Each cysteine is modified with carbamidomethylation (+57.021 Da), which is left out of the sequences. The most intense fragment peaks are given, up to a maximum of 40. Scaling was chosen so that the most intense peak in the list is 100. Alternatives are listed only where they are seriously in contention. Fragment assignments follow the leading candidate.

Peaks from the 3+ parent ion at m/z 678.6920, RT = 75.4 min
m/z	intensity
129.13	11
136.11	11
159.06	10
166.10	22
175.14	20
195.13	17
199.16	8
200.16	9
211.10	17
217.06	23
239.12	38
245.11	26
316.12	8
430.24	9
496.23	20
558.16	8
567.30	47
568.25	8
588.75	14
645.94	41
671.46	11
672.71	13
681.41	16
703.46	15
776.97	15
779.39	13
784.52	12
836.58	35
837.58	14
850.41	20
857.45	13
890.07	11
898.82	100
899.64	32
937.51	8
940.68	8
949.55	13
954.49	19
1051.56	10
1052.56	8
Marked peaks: y(1) at 175.14; a(2) at 217.06; b(2) at 245.11; b(3) at 316.12; b(4) at 430.24; y(4) at 496.23; b(5) at 558.16; y(5) at 567.30; y(5) isotope at 568.25; b(6) at 671.46; precursor-H2O+++ at 672.71; y(7) at 779.39; b(7) at 784.52; y(8) at 836.58; y(8) isotope at 837.58; y(9) at 937.51; y(10) at 1051.56; y(10) isotope at 1052.56
Assignment: DEANKLLAQNTGVIASFSR
Match probability: 0.99
Modifications: none
Explained intensity: 39%
Cleavages seen: 13 of 18
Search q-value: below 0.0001
From protein: Fructose-bisphosphate aldolase class 1 (MSMEG_3507, A0QY23)
Order not fixed by the main ion series: D1-E2, A8-Q9, V13-I14, S16-S18

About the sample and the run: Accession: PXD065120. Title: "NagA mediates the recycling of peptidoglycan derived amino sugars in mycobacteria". The sample material stems from Mycolicibacterium smegmatis. Recorded for this sample: material: whole cells; medium: Middlebrook 7H9; time: mid-exponential phase (OD600 0.8); genotype: wild type. The enzyme used for digestion was trypsin. Mass spectrometer: Orbitrap Fusion. The fragment scans are low resolution (about ±0.5 m/z).